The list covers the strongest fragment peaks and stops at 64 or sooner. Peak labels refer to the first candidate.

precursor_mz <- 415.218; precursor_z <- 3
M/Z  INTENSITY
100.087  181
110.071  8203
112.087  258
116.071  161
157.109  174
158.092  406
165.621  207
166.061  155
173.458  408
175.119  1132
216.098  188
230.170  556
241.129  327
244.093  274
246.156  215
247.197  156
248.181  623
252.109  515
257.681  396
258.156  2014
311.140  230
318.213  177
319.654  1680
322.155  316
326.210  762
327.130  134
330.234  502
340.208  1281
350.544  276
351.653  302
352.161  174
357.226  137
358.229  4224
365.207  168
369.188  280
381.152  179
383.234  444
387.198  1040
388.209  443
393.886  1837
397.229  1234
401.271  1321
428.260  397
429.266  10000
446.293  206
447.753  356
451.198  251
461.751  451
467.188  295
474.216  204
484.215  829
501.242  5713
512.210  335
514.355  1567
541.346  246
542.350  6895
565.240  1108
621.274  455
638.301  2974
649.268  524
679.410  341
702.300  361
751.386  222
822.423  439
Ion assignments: y(1) +R 175.119, y(2) +M[+15.9949] 322.155, y(3) +E 451.198, y(4) +N 565.240, y(5) +H 702.300, y(5) 2+ 351.653, b(1) +[+229.1629]-Q 358.229, b(2) +A 429.266, b(3) +I 542.350, b(4) +H 679.410, b(4) 2+ 340.208, b(5) 2+ +N 397.229, b(6) 2+ +E 461.751, y(1)-H2O 157.109, y(1)-NH3 158.092, y(2)-CH4SO 258.156, y(3)-CH4SO 387.198, y(4)-CH4SO 501.242, y(5)-CH4SO 638.301, y(5)-CH4SO 2+ 319.654, y(6)-CH4SO 751.386, y(7)-CH4SO 822.423, a(1) 330.234, a(2) 401.271, a(3) 514.355, parent-CH4SO 3+ 393.886, internal NE-CO 216.098, internal NE 244.093, internal HN 252.109, internal HNE 381.152, imm. H 110.071, imm. R-NH3 112.087, tag ion 230.170
Suggested sequence: [+229.1629]-QAIHNEM[+15.9949]R (confidence 99%)
Modified residues: a TMT 6/10/11-plex tag on the N-terminus and oxidation on M7
Calculated monoisotopic mass: 1242.6342 Da
Source protein: A-kinase anchor protein 3 (AKAP3, O75969)
Protein positions: 735-742
Organism: Homo sapiens
Observed mass: 1242.632 Da
Cleavage: one end was not made by the enzyme
Order taken from the database: none

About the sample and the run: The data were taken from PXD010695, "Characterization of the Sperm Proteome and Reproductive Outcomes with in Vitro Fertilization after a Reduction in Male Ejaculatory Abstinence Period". Sample origin: Homo sapiens. Conditions of this sample: material: sperm from semen; clinical group: normal. The protein sample was treated with trypsin for digestion. Recorded with HCD fragmentation (instrument: Orbitrap Fusion).